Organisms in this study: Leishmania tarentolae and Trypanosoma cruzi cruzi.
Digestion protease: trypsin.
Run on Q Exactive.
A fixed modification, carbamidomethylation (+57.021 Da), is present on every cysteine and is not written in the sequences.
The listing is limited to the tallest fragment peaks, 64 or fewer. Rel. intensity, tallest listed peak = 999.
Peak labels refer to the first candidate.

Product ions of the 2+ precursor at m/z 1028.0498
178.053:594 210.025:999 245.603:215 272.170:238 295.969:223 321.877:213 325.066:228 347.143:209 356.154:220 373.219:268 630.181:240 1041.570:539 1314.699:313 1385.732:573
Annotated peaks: y2 272.170, y3 373.219, y10 1041.570, y12 1314.699, y13 1385.732
Proposed peptide: VADSALLACLAEVNAAITPR
Match confidence: fairly confident
PTMs: only the fixed ones
Chemical formula: C88H151N25O29S
Theoretical neutral mass: 2054.0830 Da
Precursor mass error: +1.0 ppm
Explained intensity: 38%
Cleavages seen: 5 of 19
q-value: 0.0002
Protein match: Uncharacterized protein (LtaPh_3028900, A0A640KMF6)
Residues whose order the peaks leave open: V1-L7, C9-L10, A11-I17, P19-R20